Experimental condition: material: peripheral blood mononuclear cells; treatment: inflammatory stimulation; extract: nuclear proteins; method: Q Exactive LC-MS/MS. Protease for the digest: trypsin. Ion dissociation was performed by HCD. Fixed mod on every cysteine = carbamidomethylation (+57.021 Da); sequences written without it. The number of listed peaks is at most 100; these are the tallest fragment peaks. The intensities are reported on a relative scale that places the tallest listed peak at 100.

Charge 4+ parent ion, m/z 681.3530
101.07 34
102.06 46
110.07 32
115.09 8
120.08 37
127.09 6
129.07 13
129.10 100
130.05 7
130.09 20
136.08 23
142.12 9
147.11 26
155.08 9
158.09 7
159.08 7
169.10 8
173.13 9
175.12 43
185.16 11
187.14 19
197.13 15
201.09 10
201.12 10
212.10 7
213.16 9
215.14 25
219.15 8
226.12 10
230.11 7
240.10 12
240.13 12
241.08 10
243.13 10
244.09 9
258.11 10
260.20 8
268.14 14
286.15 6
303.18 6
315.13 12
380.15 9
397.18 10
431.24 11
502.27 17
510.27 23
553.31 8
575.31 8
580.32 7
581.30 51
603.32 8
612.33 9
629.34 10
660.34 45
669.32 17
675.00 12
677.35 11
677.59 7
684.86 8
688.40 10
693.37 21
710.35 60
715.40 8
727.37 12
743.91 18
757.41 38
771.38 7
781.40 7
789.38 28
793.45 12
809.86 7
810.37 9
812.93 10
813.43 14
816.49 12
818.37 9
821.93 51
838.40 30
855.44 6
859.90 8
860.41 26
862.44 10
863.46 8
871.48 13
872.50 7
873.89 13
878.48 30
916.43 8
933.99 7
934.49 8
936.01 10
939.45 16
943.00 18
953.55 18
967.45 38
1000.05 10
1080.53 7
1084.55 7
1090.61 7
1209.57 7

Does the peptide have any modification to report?
Yes, it is modified: cyclisation to pyroglutamate on the N-terminus.

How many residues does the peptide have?
23 residues long.

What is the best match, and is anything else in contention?
(-17.03)-QRELAEQELEKQRQLAEGTAQQR (confident)

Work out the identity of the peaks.
imm(Q) = 101.07; imm(E) = 102.06; y1-17 = 158.09; int GT = 159.08; y1 = 175.12; int AE = 201.09; int GTA-18 = 212.10; int EL-28 = 215.14; int GTA = 230.11; int EQ-18 = 240.10; int EL = 243.13; int EQ = 258.11; b2 = 268.14; y2-17 = 286.15; y2 = 303.18; b3-17 = 380.15; y3 = 431.24; y4 = 502.27; b4 = 510.27; a5 = 553.31; b5 = 581.30; y5 = 603.32; y11(2+) = 629.34; y6 = 660.34; y12-17(2+) = 684.86; y12(2+) = 693.37; b6 = 710.35; y13(2+) = 757.41; y7-18 = 771.38; y7 = 789.38; y14-18(2+) = 812.93; y14-17(2+) = 813.43; y14(2+) = 821.93; b7 = 838.40; y15(2+) = 878.48; y16-18(2+) = 933.99; y16-17(2+) = 934.49; a8 = 939.45; y16(2+) = 943.00; b8 = 967.45; b9 = 1080.53; y10-17 = 1084.55; b10 = 1209.57

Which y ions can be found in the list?
y1, y2, y3, y4, y5, y6, y7, y11, y12, y13, y14, y15 and y16.

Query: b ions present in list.
b2, b4, b5, b6, b7, b8, b9 and b10.